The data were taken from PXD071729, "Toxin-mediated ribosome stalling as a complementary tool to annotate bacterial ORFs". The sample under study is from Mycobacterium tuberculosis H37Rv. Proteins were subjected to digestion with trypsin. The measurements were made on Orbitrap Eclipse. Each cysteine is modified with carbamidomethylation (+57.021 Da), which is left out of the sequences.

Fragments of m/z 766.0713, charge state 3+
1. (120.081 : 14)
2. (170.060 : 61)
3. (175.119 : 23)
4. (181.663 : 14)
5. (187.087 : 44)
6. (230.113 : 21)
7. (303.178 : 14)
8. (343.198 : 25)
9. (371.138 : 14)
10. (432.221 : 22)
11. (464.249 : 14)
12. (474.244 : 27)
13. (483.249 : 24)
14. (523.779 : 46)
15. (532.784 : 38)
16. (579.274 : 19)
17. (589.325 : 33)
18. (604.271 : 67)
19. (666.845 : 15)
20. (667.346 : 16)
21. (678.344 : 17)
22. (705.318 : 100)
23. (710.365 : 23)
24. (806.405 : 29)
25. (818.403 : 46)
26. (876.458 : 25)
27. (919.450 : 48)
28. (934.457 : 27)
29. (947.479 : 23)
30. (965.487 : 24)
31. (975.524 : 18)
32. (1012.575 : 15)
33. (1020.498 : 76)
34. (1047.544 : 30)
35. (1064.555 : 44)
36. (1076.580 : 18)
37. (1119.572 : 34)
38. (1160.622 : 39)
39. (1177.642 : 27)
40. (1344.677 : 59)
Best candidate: QMLHVTPGTVLVTTLTGDEQR
How sure: 99%
Other contenders: none
PTMs: none
Formula: C98H166N28O33S
Calculated mass: 2295.1893 Da
Share of listed intensity explained: 61%
Species: Mycobacterium tuberculosis
Fragment matches:
  175.12 y1+
  303.18 y2+
  432.22 y3+
  474.24 b9-H2O++
  483.25 b9++
  523.78 b10-H2O++
  532.78 b10++
  589.33 b11++
  604.27 y5+
  705.32 y6+
  710.37 b6+
  818.40 y7+
  919.45 y8+
  947.48 b9-H2O+
  965.49 b9+
  1020.50 y9+
  1064.56 b10+
  1119.57 y10+
  1160.62 b11-NH3+
  1177.64 b11+